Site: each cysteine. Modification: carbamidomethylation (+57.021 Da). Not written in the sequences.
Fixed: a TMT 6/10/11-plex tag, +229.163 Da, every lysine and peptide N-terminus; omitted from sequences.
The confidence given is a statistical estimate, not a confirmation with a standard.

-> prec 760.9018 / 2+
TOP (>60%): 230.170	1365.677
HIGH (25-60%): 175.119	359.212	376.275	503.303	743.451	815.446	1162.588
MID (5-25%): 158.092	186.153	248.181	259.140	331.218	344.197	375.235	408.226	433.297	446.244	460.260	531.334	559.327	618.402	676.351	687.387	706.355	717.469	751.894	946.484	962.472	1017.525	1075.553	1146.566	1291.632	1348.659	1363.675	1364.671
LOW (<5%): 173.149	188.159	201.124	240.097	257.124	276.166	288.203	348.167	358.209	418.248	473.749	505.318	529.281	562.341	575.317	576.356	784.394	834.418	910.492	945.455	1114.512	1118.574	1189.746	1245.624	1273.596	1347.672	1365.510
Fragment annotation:
- 158.092: y1-NH3
- 175.119: y1
- 201.124: int SL
- 230.170: intact tag
- 257.124: int QQ
- 259.140: y2-NH3
- 276.166: y2
- 331.218: a1
- 358.209: y3-NH3
- 359.212: b1
- 375.235: y3
- 418.248: a2
- 446.244: b2
- 529.281: y9-H2O++
- 531.334: a3
- 559.327: b3
- 575.317: y5
- 687.387: b4
- 706.355: y6
- 751.894: prec-H2O++
- 815.446: b5
- 834.418: y7
- 946.484: b6
- 962.472: y8
- 1017.525: b7
- 1075.553: y9
- 1118.574: a8
- 1146.566: b8
- 1162.588: y10
- 1245.624: b9
Proposed peptides:
1) ESLQQMAEVTR 0.99
Theoretical neutral mass: 1519.7867 Da | Mass error: +1.5 ppm | From protein: Glucosidase 2 subunit beta (PRKCSH, P14314) | Protein's organism: Homo sapiens | Neutral mass: 1519.789 Da

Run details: The sample was sourced from Homo sapiens. Sample conditions: material: lung tissue; clinical group: never-smoker lung adenocarcinoma without EGFR or ALK alteration; extract: tryptic peptides, high-pH reversed-phase fraction, global proteome; fraction: 5. Digestion: trypsin. Acquisition: HCD on Q Exactive.